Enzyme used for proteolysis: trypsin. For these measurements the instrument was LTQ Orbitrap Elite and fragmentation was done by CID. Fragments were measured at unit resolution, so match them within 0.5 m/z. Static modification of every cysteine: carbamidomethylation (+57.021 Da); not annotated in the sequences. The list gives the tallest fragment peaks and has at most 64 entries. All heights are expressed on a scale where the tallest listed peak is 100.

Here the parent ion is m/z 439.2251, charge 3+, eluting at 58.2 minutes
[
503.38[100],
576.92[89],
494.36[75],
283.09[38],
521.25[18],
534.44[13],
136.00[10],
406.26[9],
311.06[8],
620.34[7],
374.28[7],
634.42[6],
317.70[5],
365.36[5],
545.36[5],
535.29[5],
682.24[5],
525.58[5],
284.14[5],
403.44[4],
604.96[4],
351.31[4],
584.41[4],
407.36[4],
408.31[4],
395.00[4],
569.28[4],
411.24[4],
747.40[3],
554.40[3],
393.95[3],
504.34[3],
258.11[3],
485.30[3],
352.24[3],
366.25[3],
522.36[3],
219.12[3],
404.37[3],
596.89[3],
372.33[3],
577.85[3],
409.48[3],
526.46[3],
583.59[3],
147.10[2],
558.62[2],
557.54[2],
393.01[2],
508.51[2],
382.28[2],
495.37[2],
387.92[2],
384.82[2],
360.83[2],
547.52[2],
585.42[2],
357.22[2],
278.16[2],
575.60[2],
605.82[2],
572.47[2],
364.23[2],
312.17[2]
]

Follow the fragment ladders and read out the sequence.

The precursor ion (m/z 439.2251, charge 3+) has a neutral mass of 1314.653 Da.

The y ions, taken from the C-terminus, build up from water plus a proton (19.018):
y1 147.10: +128.08 = K/Q
y2 278.16: +131.06 = M
y3 406.26: +128.10 = K/Q
y4 521.25: +114.99 = D
y5 634.42: +113.17 = L/I
y6 747.40: +112.98 = L/I
From the last y ion to the whole peptide (MH+): 568.26 = an unassigned stretch

b series read N-terminus first; origin at a proton (1.007):
b2 311.06: +310.05 = a gap that fits F + Y, or M(+15.99) + Y (order open)
b4 569.28: +258.22 = perhaps E + E
b5 682.24: +112.96 = L/I

Putting the steps together: [310.05 Da][258.22 Da]LLD(K/Q)M(K/Q). This is not a full sequence. Read L as L or I.

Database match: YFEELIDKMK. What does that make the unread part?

310.05: YF, 310.132 by calculation
258.22: EE, 258.085 by calculation
Peptide mass: 1314.653 Da (calculated).

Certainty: confident
What each peak is:
mz,ion
503.38,y_8++
576.92,y_9++
494.36,y_8-H2O++
283.09,a_2
521.25,y_4
136.00,immonium Y
406.26,y_3
311.06,b_2
374.28,y_6++
634.42,y_5
317.70,y_5++
682.24,b_5
569.28,b_4
747.40,y_6
522.36,y_4 iso1
147.10,y_1
278.16,y_2